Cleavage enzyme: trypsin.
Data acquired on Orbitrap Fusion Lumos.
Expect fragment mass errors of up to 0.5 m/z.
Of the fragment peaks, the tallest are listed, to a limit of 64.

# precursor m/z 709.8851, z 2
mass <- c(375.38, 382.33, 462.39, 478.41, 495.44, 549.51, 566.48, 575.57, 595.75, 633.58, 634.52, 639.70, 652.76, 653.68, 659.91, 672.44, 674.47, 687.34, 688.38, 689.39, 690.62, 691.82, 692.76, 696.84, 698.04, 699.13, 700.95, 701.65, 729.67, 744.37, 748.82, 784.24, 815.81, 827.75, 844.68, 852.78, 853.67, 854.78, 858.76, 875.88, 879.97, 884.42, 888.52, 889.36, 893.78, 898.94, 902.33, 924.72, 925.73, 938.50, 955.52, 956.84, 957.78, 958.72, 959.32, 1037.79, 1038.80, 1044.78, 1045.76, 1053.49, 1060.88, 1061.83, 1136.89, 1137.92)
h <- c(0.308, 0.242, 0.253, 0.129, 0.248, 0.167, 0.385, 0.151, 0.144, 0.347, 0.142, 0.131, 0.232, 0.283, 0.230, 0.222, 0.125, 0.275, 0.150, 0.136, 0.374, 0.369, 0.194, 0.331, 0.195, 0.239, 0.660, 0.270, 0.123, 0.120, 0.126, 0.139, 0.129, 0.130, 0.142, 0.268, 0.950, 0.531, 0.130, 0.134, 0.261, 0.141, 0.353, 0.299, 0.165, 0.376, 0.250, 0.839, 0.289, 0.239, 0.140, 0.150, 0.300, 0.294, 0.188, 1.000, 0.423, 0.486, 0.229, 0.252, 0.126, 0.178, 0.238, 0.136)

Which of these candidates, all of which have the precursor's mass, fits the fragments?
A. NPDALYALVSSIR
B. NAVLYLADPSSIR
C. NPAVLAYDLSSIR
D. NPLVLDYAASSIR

Candidate C: NPAVLAYDLSSIR. Matched b and y ions: 7 for A, 7 for B, 16 for C and 6 for D.

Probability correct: 99%
Interpreted peaks:
| m/z | ion |
|---|---|
| 375.38 | y(3) |
| 382.33 | b(4) |
| 462.39 | y(4) |
| 478.41 | b(5)-NH3 |
| 495.44 | b(5) |
| 549.51 | b(6)-NH3 |
| 566.48 | b(6) |
| 575.57 | y(5) |
| 690.62 | y(6) |
| 700.95 | parent-H2O 2+ |
| 729.67 | b(7) |
| 844.68 | b(8) |
| 853.67 | y(7) |
| 854.78 | y(7) iso1 |
| 924.72 | y(8) |
| 925.73 | y(8) iso1 |
| 957.78 | b(9) |
| 1037.79 | y(9) |
| 1038.80 | y(9) iso1 |
| 1044.78 | b(10) |
| 1045.76 | b(10) iso1 |
| 1136.89 | y(10) |
| 1137.92 | y(10) iso1 |